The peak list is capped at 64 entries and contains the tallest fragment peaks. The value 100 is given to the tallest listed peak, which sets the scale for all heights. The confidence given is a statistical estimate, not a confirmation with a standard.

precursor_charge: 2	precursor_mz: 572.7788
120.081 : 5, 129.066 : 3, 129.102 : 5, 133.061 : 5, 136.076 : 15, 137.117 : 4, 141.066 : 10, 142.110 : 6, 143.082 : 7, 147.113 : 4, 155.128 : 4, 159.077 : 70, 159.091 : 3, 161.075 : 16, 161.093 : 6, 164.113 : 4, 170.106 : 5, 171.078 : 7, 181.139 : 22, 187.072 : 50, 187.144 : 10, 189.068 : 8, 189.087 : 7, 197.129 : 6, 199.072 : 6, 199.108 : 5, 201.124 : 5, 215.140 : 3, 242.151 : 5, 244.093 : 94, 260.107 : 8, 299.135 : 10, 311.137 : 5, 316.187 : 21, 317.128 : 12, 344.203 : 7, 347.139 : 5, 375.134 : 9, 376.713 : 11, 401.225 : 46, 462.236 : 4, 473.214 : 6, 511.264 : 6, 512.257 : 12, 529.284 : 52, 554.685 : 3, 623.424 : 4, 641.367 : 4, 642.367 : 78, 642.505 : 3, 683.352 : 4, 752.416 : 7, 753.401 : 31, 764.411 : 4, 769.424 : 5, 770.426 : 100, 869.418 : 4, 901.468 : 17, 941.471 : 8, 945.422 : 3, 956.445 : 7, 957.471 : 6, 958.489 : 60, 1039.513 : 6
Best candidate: DAGMQLQGYR[Label:13C(6)]
Posterior probability: 99%
Not ruled out: none found
Mods: a heavy SILAC label on R10
Elemental formula: C41[13C]6H75N15O16S
Monoisotopic mass: 1143.5438 Da
Precursor error: -0.7 ppm
Cleavages seen: 8 of 9
Observed mass: 1143.543 Da
Explained peaks: y6 (770.43), b3 (244.09), y5 (642.37), a2 (159.08), y8 (958.49), y4 (529.28), b2 (187.07), y3 (401.23), y6-NH3 (753.40), y1 (181.14), y7 (901.47), int. GM-CO (161.08), immonium Y (136.08), int. GMQ (317.13), y4-NH3 (512.26), b4 (375.13), int. MQ (260.11), int. GM (189.07), y8-NH3 (941.47), y2 (344.20), int. QL (242.15), a4 (347.14), y1-NH3 (164.11), int. LQGY (462.24), int. AG (129.07)

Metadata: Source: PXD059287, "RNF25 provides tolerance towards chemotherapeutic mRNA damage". The analysed material came from Homo sapiens. Recorded for this sample: strain: HAP1; material: cells; dose: 5 µM; time: 4 hours; extract: diGly (ubiquitin remnant) peptide enrichment. Peptides were generated by digestion with trypsin. Fragmentation was carried out by HCD, with Q Exactive Plus as the instrument.